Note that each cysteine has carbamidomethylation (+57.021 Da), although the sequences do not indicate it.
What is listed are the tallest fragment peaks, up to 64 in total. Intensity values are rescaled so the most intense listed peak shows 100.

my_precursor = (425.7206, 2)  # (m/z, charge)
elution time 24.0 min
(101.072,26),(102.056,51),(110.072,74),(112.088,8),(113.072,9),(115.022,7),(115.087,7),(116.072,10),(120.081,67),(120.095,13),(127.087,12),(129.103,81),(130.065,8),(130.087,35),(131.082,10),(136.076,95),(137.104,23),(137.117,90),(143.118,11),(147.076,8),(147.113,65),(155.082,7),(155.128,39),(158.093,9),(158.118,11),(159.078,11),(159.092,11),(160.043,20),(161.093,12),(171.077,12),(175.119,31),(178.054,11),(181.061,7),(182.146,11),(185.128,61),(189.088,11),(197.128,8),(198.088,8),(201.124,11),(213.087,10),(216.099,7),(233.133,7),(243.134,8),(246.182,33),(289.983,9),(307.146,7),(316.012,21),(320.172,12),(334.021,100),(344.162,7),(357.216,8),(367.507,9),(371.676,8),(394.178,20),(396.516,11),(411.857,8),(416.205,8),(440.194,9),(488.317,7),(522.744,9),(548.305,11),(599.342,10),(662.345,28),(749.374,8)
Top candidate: TSNSYLR(+10) (tentative, 60%)
Peak annotations:
(101.072,26) ?,(102.056,51) ?,(110.072,74) ?,(112.088,8) ?,(113.072,9) ?,(115.022,7) ?,(115.087,7) ?,(116.072,10) ?,(120.081,67) ?,(120.095,13) ?,(127.087,12) ?,(129.103,81) ?,(130.065,8) ?,(130.087,35) ?,(131.082,10) ?,(136.076,95) imm(Y),(137.104,23) ?,(137.117,90) ?,(143.118,11) ?,(147.076,8) ?,(147.113,65) ?,(155.082,7) ?,(155.128,39) ?,(158.093,9) ?,(158.118,11) ?,(159.078,11) ?,(159.092,11) ?,(160.043,20) ?,(161.093,12) a2,(171.077,12) b2-H2O,(175.119,31) ?,(178.054,11) ?,(181.061,7) ?,(182.146,11) ?,(185.128,61) y1,(189.088,11) b2,(197.128,8) ?,(198.088,8) ?,(201.124,11) ?,(213.087,10) ?,(216.099,7) ?,(233.133,7) ?,(243.134,8) ?,(246.182,33) ?,(289.983,9) ?,(307.146,7) ?,(316.012,21) ?,(320.172,12) ?,(334.021,100) ?,(344.162,7) ?,(357.216,8) ?,(367.507,9) ?,(371.676,8) ?,(394.178,20) ?,(396.516,11) ?,(411.857,8) ?,(416.205,8) ?,(440.194,9) ?,(488.317,7) ?,(522.744,9) ?,(548.305,11) y4,(599.342,10) ?,(662.345,28) y5,(749.374,8) y6

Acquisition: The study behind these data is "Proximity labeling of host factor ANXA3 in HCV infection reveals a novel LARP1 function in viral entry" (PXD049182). The study looks for host proteins near annexin A3 (ANXA3) in hepatitis C virus-infected hepatoma cells, using BioID2 proximity labeling with SILAC quantification. ANXA3-BioID2 or BioID2-only cells, HCV-infected or uninfected, were biotin-labeled. Conditions of this sample: organism: Homo sapiens; hepatitis C virus; strain: Huh7.5; material: cell lysate streptavidin pull-down; extract: biotinylated proteins, streptavidin enrichment, in-gel trypsin digest. Digest: trypsin. Mass spectrometer Q Exactive, fragmentation HCD.